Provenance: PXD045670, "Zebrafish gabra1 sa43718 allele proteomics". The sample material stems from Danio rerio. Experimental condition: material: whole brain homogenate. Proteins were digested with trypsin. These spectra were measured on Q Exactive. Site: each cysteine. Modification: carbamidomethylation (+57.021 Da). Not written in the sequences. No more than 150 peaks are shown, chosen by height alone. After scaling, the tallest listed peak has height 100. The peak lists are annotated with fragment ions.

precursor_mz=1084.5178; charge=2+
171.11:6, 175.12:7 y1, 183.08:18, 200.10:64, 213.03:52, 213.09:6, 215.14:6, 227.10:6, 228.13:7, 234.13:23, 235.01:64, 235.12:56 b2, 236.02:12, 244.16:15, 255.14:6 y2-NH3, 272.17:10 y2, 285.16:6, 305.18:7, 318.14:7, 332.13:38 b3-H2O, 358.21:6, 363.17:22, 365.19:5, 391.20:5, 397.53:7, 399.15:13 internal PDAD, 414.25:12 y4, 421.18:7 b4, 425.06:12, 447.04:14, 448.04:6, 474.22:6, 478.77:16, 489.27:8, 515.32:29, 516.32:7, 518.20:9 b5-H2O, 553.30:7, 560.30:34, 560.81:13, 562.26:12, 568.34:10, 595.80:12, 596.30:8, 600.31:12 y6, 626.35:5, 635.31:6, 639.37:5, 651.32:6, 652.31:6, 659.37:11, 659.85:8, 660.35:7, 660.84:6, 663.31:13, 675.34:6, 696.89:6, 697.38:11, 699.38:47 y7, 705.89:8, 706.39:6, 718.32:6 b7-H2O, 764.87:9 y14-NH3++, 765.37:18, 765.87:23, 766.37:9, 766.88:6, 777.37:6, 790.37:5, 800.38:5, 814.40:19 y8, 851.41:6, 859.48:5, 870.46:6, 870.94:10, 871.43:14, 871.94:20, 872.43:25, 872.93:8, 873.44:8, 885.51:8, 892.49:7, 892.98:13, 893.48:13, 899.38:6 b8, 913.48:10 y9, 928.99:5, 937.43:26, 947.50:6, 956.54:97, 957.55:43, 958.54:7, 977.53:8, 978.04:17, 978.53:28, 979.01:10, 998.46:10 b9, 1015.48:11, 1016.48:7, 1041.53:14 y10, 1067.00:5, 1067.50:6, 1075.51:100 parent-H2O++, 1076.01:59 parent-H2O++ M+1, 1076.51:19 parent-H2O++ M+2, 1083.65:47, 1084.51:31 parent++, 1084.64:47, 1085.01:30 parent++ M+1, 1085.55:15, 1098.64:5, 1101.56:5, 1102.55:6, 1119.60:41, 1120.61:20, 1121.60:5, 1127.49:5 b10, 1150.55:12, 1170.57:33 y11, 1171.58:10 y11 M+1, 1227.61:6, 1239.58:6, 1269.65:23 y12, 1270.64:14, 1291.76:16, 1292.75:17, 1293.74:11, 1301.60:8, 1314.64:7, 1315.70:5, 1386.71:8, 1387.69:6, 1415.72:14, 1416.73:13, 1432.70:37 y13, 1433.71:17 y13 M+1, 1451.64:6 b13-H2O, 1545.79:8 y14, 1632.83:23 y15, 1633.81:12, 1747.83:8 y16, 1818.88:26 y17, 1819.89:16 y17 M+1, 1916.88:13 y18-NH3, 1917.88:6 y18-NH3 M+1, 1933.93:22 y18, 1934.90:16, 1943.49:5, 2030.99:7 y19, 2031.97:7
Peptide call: HPDADSLYVEQVDVGEAAPR
Assignment confidence: 0.99
Lower-ranked matches: none found
Mods: none
Formula: C93H142N26O34
Calculated monoisotopic mass: 2167.0182 Da
Precursor mass error: +1.3 ppm
Matched intensity: 34%
Backbone bonds with an ion: 17 of 19
From protein: Aminoacyl tRNA synthase complex-interacting multifunctional protein 1a (aimp1a, Q0P3U2)
Protein positions: 171-190
Observed mass: 2167.021 Da
Residues the ladder does not order: G15-E16